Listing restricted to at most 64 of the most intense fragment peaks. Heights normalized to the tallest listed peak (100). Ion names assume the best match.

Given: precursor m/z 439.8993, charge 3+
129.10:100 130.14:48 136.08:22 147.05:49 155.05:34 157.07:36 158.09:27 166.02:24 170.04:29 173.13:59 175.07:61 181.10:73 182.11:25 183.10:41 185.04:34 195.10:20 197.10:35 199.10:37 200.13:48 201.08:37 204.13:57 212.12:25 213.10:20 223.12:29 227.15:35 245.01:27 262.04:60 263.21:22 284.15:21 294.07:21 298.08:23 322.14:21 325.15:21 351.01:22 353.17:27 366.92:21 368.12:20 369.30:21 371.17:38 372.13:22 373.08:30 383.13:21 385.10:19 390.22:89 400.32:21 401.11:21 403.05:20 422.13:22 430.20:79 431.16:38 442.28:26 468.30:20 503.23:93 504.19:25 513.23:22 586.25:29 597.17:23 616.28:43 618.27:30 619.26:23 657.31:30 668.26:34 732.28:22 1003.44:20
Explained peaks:
175.07	y1
262.04	y2
390.22	y3
503.23	y4
371.17	b3
468.30	b4
597.17	b5
668.26	b6
157.07	y1-H2O
586.25	y10-H2O++
353.17	b3-H2O
504.19	y4 13C
Matches:
* KIEPEAM[Oxidation]LQSR (0.99)
Modified residues: oxidation on M7; Protein's organism: Rattus norvegicus; Measured neutral mass: 1316.676 Da; Order not fixed by the main ion series: K1-E3

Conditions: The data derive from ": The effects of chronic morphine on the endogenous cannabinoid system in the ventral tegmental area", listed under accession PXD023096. Sample source (organism): Rattus norvegicus. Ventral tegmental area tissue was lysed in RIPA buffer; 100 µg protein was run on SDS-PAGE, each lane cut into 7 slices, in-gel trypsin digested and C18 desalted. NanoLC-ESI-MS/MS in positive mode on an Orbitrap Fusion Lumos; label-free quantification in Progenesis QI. Sample details: strain: Sprague Dawley; material: ventral tegmental area tissue; extract: RIPA lysate, SDS-PAGE in-gel trypsin digest. Tandem mass spectra were obtained on Orbitrap Fusion Lumos. Expect fragment mass errors of up to 0.5 m/z.